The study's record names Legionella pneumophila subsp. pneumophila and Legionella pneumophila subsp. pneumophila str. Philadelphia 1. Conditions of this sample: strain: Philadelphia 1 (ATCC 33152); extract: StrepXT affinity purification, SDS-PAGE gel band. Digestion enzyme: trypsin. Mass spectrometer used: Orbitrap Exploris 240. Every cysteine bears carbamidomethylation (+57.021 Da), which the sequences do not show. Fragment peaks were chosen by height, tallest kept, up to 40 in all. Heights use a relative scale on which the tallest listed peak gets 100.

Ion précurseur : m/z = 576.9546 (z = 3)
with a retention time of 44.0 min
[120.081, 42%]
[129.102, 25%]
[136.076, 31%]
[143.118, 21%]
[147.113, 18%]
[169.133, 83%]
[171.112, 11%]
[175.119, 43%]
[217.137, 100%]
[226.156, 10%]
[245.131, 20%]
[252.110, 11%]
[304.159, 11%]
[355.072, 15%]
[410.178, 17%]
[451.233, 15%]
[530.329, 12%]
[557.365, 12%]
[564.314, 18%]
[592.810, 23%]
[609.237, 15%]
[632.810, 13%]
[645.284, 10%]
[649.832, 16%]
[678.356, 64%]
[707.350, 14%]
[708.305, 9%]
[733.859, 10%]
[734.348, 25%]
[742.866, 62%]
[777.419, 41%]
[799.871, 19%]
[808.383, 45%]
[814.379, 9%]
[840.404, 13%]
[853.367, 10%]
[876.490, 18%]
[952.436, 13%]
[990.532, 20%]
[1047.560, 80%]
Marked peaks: y1 +R (175.119) | y2 +E (304.159) | y3 +F (451.233) | y4 +L (564.314) | y5 +N (678.356) | y6 +V (777.419) | y7 +V (876.490) | y8 +N (990.532) | y9 +G (1047.560) | y10 2+ +H (592.810) | y11 2+ +N (649.832) | y12 2+ +D (707.350) | y13 2+ +A (742.866) | y14 2+ +M (808.383) | b2 +IM (245.131) | b8 (853.367) | b9 +V (952.436) | y13-H2O 2+ (733.859) | y13-NH3 2+ (734.348) | y14-NH3 2+ (799.871) | a2 (217.137) | internal NH (252.110) | F immonium (120.081)
Putative IDs:
* IMADNHGNVVNLFER (secure)
Precursor mass error: +0.4 ppm | Share of listed intensity explained: 69% | Bond coverage: 14 of 14 | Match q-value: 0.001 | Protein: Biotin carboxylase (lpg1829, Q5ZUG9) | Protein's organism: Legionella pneumophila | Termini: one end was not made by the enzyme | Residues the ladder does not order: none